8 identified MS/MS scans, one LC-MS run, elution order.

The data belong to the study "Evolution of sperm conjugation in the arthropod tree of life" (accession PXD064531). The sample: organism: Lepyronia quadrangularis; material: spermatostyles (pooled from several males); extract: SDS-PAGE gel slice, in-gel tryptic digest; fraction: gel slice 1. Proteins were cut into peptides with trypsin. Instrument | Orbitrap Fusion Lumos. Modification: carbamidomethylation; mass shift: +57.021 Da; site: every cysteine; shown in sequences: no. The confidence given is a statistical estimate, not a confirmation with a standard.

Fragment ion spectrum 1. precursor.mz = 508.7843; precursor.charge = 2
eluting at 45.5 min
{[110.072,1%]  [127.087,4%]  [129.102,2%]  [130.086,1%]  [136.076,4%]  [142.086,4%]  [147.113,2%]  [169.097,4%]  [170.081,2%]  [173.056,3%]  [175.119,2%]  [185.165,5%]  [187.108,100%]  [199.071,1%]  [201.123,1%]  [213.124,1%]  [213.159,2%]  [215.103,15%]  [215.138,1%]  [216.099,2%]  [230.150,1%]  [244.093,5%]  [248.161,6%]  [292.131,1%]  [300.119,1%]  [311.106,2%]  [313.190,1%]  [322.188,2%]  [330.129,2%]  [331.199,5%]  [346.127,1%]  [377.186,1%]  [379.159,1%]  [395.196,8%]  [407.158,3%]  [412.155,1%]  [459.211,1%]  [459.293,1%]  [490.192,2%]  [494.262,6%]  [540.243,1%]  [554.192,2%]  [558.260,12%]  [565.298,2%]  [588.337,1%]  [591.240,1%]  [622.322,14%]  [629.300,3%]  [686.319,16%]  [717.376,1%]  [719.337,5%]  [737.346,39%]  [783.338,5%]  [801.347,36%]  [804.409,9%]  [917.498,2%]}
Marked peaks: y1 +K = 147.11, y4 +IQA = 459.29, y4++ = 230.15, y5 +E = 588.34, y6 +E = 717.38, y7 +S = 804.41, y8 +L = 917.50, b2 +VL = 213.16, y1-H2O = 129.10, y1-NH3 = 130.09, y2-NH3 = 201.12, a2 = 185.17
Interpretation: VLSEEIQAK
Match confidence: probable
Calculated monoisotopic mass: 1015.5550 Da | Matched intensity: 8% | Backbone bonds with an ion: 6 of 8 | Protein match: Dynein heavy chain ATP-binding dynein motor region domain-containing protein (g.1360, A0A1B6H514) | Location: 59-67
Probably co-isolated: DVDGAYM(ox)TK, charge 2, m/z 508.22; its peaks: b2 = 215.10, y2 = 248.16, b3 = 330.13, y3 = 395.20, y4 = 558.26, y5 = 629.30, y6 = 686.32, y7 = 801.35

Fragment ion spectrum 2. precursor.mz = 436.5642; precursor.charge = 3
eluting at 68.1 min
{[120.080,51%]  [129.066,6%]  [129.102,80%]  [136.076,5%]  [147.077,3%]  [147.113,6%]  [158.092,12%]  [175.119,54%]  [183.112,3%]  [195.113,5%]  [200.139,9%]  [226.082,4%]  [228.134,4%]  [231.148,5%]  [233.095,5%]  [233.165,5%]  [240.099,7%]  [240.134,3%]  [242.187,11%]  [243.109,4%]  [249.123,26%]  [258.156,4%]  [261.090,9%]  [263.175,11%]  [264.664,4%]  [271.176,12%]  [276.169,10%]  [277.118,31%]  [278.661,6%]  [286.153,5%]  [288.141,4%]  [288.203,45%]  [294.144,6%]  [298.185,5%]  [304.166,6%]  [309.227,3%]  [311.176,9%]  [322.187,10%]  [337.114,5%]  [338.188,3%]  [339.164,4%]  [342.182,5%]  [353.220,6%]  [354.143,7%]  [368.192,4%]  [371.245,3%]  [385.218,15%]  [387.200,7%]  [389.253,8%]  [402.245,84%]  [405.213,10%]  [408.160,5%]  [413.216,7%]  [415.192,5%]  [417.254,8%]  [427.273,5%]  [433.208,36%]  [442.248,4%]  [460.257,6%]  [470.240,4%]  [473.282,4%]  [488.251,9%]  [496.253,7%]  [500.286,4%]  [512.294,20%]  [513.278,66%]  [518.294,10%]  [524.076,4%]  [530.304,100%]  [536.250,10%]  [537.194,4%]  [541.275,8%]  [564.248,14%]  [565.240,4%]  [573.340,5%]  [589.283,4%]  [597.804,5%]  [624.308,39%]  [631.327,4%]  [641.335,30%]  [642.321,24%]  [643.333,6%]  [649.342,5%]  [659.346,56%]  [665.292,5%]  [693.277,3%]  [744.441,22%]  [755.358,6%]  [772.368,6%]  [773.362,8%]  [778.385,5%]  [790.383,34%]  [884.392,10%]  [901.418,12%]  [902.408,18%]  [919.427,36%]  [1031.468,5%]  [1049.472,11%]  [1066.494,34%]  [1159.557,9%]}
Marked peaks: y1 +R = 175.12, y2 +L = 288.20, y3 +N = 402.25, y4 +Q = 530.30, y5 +E = 659.35, y6 +M = 790.38, y7 +E = 919.43, y8 +F = 1066.49, y9++ +K = 597.80, b2 +IK = 242.19, b3 +F = 389.25, b4 +E = 518.29, b5 +M = 649.34, b6 +E = 778.39, y1-NH3 = 158.09, y2-NH3 = 271.18, y3-NH3 = 385.22, y4-H2O = 512.29, y4-NH3 = 513.28, y5-H2O = 641.34, y5-NH3 = 642.32, y6-H2O = 772.37, y6-NH3 = 773.36, y7-H2O = 901.42, y7-NH3 = 902.41, y8-NH3 = 1049.47, y9-NH3++ = 589.28, b3-H2O = 371.25, b4-H2O = 500.29, b5-H2O = 631.33, int. NL-CO = 200.14, int. NL = 228.13, int. EM-CO = 233.10, int. QN = 243.11, int. FE-CO = 249.12, int. EM = 261.09, int. KF = 276.17, int. FE = 277.12, int. KFE-H2O = 387.20, int. KFE = 405.21, int. FEM = 408.16, int. KFEM = 536.25, immonium F = 120.08
Interpretation: IKFEMEQNLR
Match confidence: secure
Calculated monoisotopic mass: 1306.6704 Da | Matched intensity: 66% | Backbone bonds with an ion: 9 of 9 | Protein match: Keratin, type I cytoskeletal 9 (KRT9, P35527) | Location: 241-250

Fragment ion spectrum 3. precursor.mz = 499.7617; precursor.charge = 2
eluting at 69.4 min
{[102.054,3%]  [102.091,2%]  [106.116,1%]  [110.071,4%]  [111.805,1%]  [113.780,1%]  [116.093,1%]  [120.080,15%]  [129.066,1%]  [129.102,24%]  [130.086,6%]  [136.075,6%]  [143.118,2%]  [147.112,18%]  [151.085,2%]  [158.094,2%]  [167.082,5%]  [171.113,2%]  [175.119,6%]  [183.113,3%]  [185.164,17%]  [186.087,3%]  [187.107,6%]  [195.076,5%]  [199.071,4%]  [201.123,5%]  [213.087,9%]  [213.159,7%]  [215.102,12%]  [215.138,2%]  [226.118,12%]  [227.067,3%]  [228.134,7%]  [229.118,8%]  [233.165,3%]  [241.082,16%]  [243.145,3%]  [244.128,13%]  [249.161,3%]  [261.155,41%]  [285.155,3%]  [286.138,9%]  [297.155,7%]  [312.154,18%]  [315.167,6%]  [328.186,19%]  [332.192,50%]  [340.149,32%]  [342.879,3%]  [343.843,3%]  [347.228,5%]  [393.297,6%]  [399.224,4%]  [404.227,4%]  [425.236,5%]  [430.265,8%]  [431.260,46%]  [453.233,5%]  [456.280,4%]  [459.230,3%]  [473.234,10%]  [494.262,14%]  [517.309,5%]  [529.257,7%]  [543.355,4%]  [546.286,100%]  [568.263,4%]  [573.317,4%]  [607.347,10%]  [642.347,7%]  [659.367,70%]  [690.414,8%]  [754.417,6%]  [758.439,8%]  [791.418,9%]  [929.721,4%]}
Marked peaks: y1 +K = 147.11, y2 +N = 261.16, y3 +A = 332.19, y4 +V = 431.26, y5 +D = 546.29, y6 +L = 659.37, y7 +V = 758.44, b2 +(pyro)-QE = 241.08, b3 +V = 340.15, b4 +L = 453.23, b5 +D = 568.26, y1-H2O = 129.10, y1-NH3 = 130.09, y2-H2O = 243.15, y2-NH3 = 244.13, y3-NH3 = 315.17, y5-NH3 = 529.26, y6-NH3 = 642.35, a2 = 213.09, a3 = 312.15, a4 = 425.24, int. VA-CO = 143.12, int. AN-CO = 158.09, int. VA = 171.11, int. VL-CO = 185.16, int. AN = 186.09, int. DV-CO = 187.11, int. EV-CO = 201.12, int. VL = 213.16, int. DV = 215.10, int. EV = 229.12, int. VAN = 285.16, int. DVA = 286.14, int. VLD = 328.19, int. LDVA = 399.22, immonium E = 102.05
Interpretation: (pyro)-QEVLDVANK
Match confidence: secure
Calculated monoisotopic mass: 997.5080 Da | Matched intensity: 74% | Backbone bonds with an ion: 7 of 8 | Protein match: Uncharacterized protein (g.40565, A0A1B6EX97) | Location: 519-527

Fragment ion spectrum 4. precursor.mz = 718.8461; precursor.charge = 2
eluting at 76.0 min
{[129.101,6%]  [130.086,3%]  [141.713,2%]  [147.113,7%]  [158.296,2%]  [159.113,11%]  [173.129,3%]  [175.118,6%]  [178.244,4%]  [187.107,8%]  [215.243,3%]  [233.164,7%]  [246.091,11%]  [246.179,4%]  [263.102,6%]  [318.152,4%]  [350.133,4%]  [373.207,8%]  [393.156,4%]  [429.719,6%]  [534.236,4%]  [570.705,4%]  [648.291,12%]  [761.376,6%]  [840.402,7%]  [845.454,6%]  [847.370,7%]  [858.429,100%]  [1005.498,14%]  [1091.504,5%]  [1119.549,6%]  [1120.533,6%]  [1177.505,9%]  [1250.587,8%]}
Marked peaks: y1 +R = 175.12, y6 = 648.29, y7 +I = 761.38, y8 +P = 858.43, y8++ = 429.72, y9 +F = 1005.50, y10 +N = 1119.55, y11 +M = 1250.59, b2 +SV = 187.11, b3 +M = 318.15, a2 = 159.11, int. MN = 246.09, int. MNF = 393.16
Interpretation: SVMNFPIGGETER
Match confidence: secure
Calculated monoisotopic mass: 1435.6766 Da | Matched intensity: 65% | Backbone bonds with an ion: 7 of 12

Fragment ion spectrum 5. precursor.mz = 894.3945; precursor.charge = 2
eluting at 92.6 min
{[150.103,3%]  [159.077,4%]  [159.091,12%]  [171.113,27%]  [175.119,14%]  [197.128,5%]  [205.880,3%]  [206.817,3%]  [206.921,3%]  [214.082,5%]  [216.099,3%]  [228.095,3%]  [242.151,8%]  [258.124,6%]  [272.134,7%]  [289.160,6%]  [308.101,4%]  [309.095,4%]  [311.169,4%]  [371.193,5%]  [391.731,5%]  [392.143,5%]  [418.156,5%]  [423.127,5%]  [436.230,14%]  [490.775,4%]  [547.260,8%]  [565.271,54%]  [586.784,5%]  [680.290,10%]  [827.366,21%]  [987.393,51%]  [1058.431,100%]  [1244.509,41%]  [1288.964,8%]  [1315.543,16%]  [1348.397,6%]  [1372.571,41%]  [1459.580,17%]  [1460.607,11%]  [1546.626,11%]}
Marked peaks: y1 +R = 175.12, y2 +N = 289.16, y3 +F = 436.23, y4 +E = 565.27, y5 +D = 680.29, y6 +F = 827.37, y7 +C = 987.39, y8 +A = 1058.43, y9 +W = 1244.51, y10 +A = 1315.54, y11 +G = 1372.57, y12 +S = 1459.58, y13 +S = 1546.63, b2 +GL = 171.11, b3 +A = 242.15, y2-NH3 = 272.13, y4-H2O = 547.26, b4-H2O = 311.17, int. AS = 159.08, int. SGA = 216.10, int. AW = 258.12, int. FDE = 392.14, immonium W = 159.09
Interpretation: GLASSGAWACFDEFNR
Match confidence: secure
Calculated monoisotopic mass: 1786.7733 Da | Matched intensity: 85% | Backbone bonds with an ion: 14 of 15 | Protein match: AAA+ ATPase domain-containing protein (g.12334, A0A1B6F3E5) | Location: 1505-1520

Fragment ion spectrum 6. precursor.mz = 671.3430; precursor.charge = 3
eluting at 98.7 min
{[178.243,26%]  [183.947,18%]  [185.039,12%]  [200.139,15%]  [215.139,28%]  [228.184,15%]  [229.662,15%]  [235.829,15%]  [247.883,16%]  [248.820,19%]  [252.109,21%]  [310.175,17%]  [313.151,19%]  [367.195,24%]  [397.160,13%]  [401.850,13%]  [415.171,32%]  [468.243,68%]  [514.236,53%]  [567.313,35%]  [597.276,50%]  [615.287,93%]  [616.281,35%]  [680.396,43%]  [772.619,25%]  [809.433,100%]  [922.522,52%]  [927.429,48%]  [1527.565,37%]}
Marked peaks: y2 +YK = 310.18, y3 +G = 367.20, y4 +T = 468.24, y5 +V = 567.31, y6 +L = 680.40, y7 +E = 809.43, y8 +L = 922.52, b2 +HN = 252.11, b3 +Y = 415.17, b4 +V = 514.24, b5 +T = 615.29, b8 +PTN = 927.43, b3-H2O = 397.16, b5-H2O = 597.28, int. PTN = 313.15
Interpretation: HNYVTPTNYLELVTGYK
Match confidence: secure
Calculated monoisotopic mass: 2011.0051 Da | Matched intensity: 70% | Backbone bonds with an ion: 12 of 16 | Protein match: AAA+ ATPase domain-containing protein (g.17848, A0A1B6FB23) | Location: 630-646

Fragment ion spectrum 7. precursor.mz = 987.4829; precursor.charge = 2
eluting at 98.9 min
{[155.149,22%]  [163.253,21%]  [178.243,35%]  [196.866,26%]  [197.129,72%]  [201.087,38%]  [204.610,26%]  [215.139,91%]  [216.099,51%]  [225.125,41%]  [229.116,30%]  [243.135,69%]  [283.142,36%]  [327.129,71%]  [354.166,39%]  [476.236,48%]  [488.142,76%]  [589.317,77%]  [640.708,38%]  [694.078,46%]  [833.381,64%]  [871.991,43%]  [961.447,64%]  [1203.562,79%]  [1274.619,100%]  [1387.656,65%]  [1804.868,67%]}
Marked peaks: y4 = 476.24, y5 +L = 589.32, y7 +ED = 833.38, y8 +Q = 961.45, y10 +EL = 1203.56, y11 +A = 1274.62, b2 +EL = 243.14, b2-H2O = 225.13, b3-H2O = 354.17, a2 = 215.14, int. AE = 201.09, int. SQ = 216.10
Interpretation: ELESQLAELQEDLEAEK
Match confidence: probable
Calculated monoisotopic mass: 1972.9477 Da | Matched intensity: 53% | Backbone bonds with an ion: 7 of 16 | Protein match: Myosin tail domain-containing protein (g.35001, A0A1B6G2S6) | Location: 155-171

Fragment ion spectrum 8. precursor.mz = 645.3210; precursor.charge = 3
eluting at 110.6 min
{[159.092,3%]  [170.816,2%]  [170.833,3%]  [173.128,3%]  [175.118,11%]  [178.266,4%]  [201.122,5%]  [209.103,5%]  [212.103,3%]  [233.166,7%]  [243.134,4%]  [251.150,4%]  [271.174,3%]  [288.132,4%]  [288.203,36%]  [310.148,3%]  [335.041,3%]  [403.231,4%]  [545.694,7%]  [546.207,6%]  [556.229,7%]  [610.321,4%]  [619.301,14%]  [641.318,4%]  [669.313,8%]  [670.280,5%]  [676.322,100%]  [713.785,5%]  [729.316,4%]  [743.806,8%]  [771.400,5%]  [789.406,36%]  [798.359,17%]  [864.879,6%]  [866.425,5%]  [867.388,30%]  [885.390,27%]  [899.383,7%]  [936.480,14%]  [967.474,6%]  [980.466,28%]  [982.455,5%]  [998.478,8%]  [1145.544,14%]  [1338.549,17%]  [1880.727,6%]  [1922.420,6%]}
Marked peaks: y1 +R = 175.12, y2 +I = 288.20, y3 +D = 403.23, y5 +SE = 619.30, y6 +G = 676.32, y7 +I = 789.41, y8 +F = 936.48, b2 +TW = 288.13, b4 +MH = 556.23, b5 +L = 669.31, b6 +E = 798.36, b7 +S = 885.39, b8 +I = 998.48, b9 +F = 1145.54, y2-NH3 = 271.17, y7-H2O = 771.40, b7-H2O = 867.39, b8-H2O = 980.47, a5 = 641.32, p++ = 967.47, int. SI-CO = 173.13, int. SI = 201.12, int. LE = 243.13, int. HL = 251.15, immonium W = 159.09
Interpretation: TWMHLESIFIGSEDIR
Match confidence: secure
Calculated monoisotopic mass: 1932.9404 Da | Matched intensity: 76% | Backbone bonds with an ion: 12 of 15 | Protein match: Uncharacterized protein (g.22145, A0A1B6GCI3) | Location: 1699-1714